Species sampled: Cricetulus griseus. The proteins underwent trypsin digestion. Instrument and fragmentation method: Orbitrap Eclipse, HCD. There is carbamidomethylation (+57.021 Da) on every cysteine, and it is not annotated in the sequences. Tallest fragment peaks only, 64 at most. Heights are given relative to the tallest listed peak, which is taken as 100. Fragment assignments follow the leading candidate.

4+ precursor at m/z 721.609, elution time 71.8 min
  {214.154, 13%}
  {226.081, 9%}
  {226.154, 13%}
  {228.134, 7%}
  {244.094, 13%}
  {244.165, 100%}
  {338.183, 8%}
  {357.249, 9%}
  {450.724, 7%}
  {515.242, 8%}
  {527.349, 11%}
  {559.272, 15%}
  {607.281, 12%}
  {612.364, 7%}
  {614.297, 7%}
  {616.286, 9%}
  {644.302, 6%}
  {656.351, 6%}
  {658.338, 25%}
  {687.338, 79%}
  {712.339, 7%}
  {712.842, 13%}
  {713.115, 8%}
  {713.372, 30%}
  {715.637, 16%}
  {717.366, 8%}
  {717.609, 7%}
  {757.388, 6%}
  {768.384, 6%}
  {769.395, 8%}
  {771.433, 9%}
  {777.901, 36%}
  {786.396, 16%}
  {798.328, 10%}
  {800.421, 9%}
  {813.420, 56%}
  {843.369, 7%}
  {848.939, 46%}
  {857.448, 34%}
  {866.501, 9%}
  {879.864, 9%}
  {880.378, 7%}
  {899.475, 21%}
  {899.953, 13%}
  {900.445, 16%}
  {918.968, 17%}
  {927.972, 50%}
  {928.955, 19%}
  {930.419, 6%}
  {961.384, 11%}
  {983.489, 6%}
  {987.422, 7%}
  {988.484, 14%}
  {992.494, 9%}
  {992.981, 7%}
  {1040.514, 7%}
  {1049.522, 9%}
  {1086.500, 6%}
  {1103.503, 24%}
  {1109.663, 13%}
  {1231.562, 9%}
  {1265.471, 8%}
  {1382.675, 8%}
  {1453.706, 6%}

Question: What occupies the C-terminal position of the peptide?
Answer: Lysine [K].

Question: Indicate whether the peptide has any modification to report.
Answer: No modification to report.

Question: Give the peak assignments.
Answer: 244.17 [y2+] | 357.25 [y3+] | 527.35 [y5+] | 771.43 [y7+] | 1109.66 [y10+] | 713.37 [y13++] | 777.90 [y14++] | 813.42 [y15++] | 848.94 [y16++] | 899.48 [y17++] | 927.97 [y18++] | 992.49 [y19++] | 1049.52 [y20++] | 559.27 [b5+] | 658.34 [b6+] | 786.40 [b7+] | 900.45 [b8+] | 450.72 [b8++] | 515.24 [b9++] | 1086.50 [b10+] | 226.15 [y2-H2O+] | 769.40 [y14-NH3++] | 918.97 [y18-H2O++] | 983.49 [y19-H2O++] | 1040.51 [y20-H2O++] | 768.38 [b7-H2O+] | 226.08 [internal-NE-H2O] | 228.13 [internal-VQ] | 244.09 [internal-NE]

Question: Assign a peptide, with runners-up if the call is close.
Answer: VSKDEVQNEGTAAESDNPLKEDGLLPK
Reliability: secure